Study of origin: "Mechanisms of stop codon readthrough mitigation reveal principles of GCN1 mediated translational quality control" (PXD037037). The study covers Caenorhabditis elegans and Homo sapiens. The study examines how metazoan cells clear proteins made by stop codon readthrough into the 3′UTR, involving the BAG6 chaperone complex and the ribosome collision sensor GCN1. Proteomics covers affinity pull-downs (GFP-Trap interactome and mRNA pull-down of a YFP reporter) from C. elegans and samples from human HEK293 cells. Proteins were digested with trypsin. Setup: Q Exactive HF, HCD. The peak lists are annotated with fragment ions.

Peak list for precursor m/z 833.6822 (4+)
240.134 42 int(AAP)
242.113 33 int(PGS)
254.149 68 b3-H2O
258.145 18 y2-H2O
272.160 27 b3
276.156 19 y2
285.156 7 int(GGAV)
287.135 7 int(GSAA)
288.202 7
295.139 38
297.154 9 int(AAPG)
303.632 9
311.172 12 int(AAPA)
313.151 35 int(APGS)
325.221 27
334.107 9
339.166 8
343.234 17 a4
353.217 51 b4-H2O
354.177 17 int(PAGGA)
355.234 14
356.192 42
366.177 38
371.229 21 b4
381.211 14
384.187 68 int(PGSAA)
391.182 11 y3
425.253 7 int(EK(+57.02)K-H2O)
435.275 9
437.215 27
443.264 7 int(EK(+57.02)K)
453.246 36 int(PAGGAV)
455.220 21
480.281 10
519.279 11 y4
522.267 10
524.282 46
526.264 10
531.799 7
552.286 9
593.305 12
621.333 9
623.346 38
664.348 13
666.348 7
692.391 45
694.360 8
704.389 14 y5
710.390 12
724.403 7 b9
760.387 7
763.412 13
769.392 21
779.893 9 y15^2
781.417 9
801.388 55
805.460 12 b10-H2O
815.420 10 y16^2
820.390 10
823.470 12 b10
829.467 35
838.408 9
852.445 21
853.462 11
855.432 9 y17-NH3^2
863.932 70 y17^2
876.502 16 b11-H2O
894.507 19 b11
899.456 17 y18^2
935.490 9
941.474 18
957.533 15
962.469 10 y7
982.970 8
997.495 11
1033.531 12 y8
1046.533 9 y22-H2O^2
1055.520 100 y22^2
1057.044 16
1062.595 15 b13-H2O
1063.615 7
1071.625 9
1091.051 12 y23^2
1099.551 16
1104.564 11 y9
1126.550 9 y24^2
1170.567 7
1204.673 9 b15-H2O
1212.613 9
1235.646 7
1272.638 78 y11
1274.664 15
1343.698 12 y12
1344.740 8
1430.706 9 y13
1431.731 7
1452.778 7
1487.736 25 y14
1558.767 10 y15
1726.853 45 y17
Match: LASVPAGGAVAVSAAPGSAAPAAGSAPAAAEEK(+57.02)KDEK (80%) / LASVPAGGAVAVSAAPGSAAPAAGSAPAAAEEKK(+57.02)DEK (10%)